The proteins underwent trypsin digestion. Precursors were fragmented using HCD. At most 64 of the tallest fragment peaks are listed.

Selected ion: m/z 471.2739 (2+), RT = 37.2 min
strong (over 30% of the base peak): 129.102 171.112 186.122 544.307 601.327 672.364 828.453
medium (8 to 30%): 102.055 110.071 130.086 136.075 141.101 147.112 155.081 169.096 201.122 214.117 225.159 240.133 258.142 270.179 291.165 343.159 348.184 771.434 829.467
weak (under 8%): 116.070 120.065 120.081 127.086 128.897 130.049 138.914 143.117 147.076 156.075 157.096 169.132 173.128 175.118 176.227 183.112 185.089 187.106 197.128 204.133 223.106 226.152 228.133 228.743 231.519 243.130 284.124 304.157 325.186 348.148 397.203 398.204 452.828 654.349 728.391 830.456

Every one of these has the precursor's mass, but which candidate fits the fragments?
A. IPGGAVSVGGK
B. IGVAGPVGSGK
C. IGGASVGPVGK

Pick B, IGVAGPVGSGK.

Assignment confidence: very strong
Annotated peaks:
int. GP-CO 127.09
y1-H2O 129.10
y1-NH3 130.09
a2 143.12
y1 147.11
int. GP 155.08
int. GV 157.10
int. PV-CO 169.13
b2 171.11
y2-H2O 186.12
y2-NH3 187.11
int. PV 197.13
y2 204.13
int. GVA 228.13
b3 270.18
y3 291.17
int. VAGP 325.19
y4 348.18
int. PVGSG 398.20
y6 544.31
y7 601.33
y8-H2O 654.35
y8 672.36
y9 771.43
y10 828.45